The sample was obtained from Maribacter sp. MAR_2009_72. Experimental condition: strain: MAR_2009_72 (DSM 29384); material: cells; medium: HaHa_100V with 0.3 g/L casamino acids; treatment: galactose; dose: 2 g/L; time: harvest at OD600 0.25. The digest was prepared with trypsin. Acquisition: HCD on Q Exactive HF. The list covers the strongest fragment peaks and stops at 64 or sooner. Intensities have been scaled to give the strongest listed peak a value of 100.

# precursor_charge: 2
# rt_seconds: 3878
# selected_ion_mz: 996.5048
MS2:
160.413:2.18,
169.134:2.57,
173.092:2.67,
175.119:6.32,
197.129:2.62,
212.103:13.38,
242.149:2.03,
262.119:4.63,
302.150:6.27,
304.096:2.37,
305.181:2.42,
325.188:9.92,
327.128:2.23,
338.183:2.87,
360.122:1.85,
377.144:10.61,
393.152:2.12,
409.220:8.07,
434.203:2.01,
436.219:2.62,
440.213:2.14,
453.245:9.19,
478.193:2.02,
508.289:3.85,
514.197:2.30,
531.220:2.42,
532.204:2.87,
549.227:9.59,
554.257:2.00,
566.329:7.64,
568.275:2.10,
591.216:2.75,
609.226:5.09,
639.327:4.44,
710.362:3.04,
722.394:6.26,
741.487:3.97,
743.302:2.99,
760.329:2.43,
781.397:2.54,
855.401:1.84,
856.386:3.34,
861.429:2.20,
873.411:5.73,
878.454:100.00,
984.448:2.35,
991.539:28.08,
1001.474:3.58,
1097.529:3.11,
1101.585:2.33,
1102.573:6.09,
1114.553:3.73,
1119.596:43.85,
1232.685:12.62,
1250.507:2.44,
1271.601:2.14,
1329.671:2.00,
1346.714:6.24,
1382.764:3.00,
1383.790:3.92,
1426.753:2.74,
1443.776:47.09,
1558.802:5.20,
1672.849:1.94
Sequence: ATFNDPNIQIPAAMVAYR, 0.99
Modifications: none
Formula: C89H138N24O26S
Mass error: +0.8 ppm
Share of listed intensity explained: 89%
Backbone bonds with an ion: 16 of 17
Neutral mass: 1990.995 Da
Residues whose order the peaks leave open: A1-T2
Ion assignments: 173.092 = b2, 175.119 = y1, 212.103 = internal PN, 242.149 = internal IQ, 262.119 = internal FN, 302.150 = b3-H2O, 325.188 = internal PNI, 327.128 = internal NDP, 338.183 = y2, 377.144 = internal FND, 409.220 = y3, 434.203 = b4, 440.213 = internal DPNI, 453.245 = internal PNIQ, 478.193 = internal TFND, 508.289 = y4, 531.220 = b5-H2O, 532.204 = b5-NH3, 549.227 = b5, 566.329 = internal PNIQI, 639.327 = y5, 710.362 = y6, 722.394 = y13++, 743.302 = b7-NH3, 760.329 = b7, 781.397 = y7, 855.401 = b8-H2O, 856.386 = b8-NH3, 861.429 = y8-NH3, 873.411 = b8, 878.454 = y8, 984.448 = b9-NH3, 991.539 = y9, 1001.474 = b9, 1097.529 = b10-NH3, 1102.573 = y10-NH3, 1114.553 = b10, 1119.596 = y10, 1232.685 = y11, 1346.714 = y12, 1426.753 = y13-NH3, 1443.776 = y13, 1558.802 = y14, 1672.849 = y15